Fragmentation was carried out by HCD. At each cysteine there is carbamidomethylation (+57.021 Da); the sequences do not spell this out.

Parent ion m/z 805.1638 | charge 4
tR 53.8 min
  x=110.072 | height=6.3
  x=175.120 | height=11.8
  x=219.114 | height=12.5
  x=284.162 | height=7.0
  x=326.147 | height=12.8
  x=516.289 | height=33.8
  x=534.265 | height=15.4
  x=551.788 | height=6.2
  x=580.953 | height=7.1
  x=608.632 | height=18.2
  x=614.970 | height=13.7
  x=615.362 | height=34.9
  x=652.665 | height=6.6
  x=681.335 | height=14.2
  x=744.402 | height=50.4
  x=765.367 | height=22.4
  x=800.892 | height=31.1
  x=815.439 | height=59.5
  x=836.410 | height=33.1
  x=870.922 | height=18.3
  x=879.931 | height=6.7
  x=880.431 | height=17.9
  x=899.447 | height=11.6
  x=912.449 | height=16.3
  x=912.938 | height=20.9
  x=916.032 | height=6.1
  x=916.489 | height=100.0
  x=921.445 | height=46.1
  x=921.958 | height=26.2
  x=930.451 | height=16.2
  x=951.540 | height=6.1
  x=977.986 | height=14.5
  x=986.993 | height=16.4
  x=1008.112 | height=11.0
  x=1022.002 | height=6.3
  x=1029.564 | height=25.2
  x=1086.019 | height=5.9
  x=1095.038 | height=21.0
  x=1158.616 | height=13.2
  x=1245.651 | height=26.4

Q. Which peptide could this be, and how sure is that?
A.
1) TSHPSHKEVVDGSPAAASTISEITAEVNNLR (99%)

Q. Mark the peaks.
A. y1 175.120, y4 516.289, y5 615.362, y6 744.402, y7 815.439, y8 916.489, y9 1029.564, y10 1158.616, y11 1245.651, b3 326.147, b10(2+) 551.788, b13(2+) 681.335, b15(2+) 765.367, b16(2+) 800.892, b16(3+) 534.265, b17(2+) 836.410, b18(2+) 879.931, b19(2+) 930.451, b20(2+) 986.993, b22(2+) 1095.038, b18-18(2+) 870.922, b19-18(2+) 921.445, b20-18(2+) 977.986, b21-17(2+) 1022.002, b22-18(2+) 1086.019, immonium H 110.072

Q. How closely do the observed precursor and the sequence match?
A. The calculated value is m/z 805.1576, and the resulting error is +7.8 ppm.

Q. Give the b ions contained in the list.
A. b3, b10, b13, b15, b16, b17, b18, b19, b20 and b22.